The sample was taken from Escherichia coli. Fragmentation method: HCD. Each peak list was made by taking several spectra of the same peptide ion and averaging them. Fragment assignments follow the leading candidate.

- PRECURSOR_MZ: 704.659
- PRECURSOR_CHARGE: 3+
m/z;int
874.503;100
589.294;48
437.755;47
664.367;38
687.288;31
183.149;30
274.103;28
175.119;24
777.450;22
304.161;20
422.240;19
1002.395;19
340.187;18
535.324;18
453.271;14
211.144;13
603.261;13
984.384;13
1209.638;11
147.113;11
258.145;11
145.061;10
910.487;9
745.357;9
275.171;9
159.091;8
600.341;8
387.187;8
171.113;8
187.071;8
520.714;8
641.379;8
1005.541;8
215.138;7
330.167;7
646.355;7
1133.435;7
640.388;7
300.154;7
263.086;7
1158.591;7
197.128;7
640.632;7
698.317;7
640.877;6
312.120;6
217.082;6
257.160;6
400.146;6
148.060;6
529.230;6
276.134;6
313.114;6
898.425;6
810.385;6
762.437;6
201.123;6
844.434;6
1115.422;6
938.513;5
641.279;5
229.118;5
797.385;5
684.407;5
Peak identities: y1 = 147.113 | y2 = 275.171 | y3 = 422.240 | y4 = 535.324 | y5 = 664.367 | y6 = 777.450 | y7 = 874.503 | y7^2+ = 437.755 | y8 = 1005.541 | b2 = 145.061 | b3 = 274.103 | b4 = 387.187 | y2-H2O = 257.160 | y2-NH3 = 258.145 | y5-H2O = 646.355 | internal PI-CO = 183.149 | internal GE = 187.071 | internal ID-CO = 201.123 | internal PI = 211.144 | internal ID = 229.118 | internal FQ = 276.134 | internal GEI = 300.154 | internal PIE = 340.187 | internal PIEL = 453.271 | internal PIELF = 600.341
Peptide: SGEIDM(ox)T(ac)NNSMPIELFQK (very likely) or SGEIDMT(ac)NNSM(ox)PIELFQK (long shot)
Mods: oxidation on M6 and acetylation on T7
Elemental formula: C89H142N22O33S2
Theoretical neutral mass: 2110.9551 Da
Protein match: Periplasmic oligopeptide-binding protein OppA (oppA, P23843)
Position in protein: 264-281
Order not shown by the fragments: S1-G2, D5-S10